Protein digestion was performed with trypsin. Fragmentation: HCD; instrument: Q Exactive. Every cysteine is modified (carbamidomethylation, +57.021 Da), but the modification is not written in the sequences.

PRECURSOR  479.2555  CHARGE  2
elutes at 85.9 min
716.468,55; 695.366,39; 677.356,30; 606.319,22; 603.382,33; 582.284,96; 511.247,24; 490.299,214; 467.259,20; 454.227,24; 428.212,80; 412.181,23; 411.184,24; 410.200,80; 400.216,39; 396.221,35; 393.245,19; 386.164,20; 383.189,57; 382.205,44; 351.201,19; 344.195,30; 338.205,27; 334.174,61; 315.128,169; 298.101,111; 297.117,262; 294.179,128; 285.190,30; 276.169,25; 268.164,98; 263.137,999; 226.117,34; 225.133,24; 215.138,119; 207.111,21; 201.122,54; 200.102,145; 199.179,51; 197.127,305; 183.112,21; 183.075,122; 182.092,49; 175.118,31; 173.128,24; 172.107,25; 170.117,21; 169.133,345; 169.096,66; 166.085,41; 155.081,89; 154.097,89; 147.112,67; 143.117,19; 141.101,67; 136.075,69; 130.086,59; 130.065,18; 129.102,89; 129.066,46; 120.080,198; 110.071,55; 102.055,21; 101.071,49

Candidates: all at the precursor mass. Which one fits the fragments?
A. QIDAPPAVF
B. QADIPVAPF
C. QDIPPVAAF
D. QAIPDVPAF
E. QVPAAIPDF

The answer is B.

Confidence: 99%
Marked peaks: 166.085: y1; 263.137: y2; 334.174: y3; 200.102: b2; 315.128: b3; 428.212: b4; 695.366: b7; 182.092: b2-H2O; 183.075: b2-NH3; 297.117: b3-H2O; 298.101: b3-NH3; 410.200: b4-H2O; 411.184: b4-NH3; 606.319: b6-H2O; 677.356: b7-H2O; 101.071: a1; 172.107: a2; 400.216: a4; 141.101: int(AP-CO); 169.096: int(AP); 169.133: int(PV-CO); 197.127: int(PV); 268.164: int(PVA); 120.080: Imm-F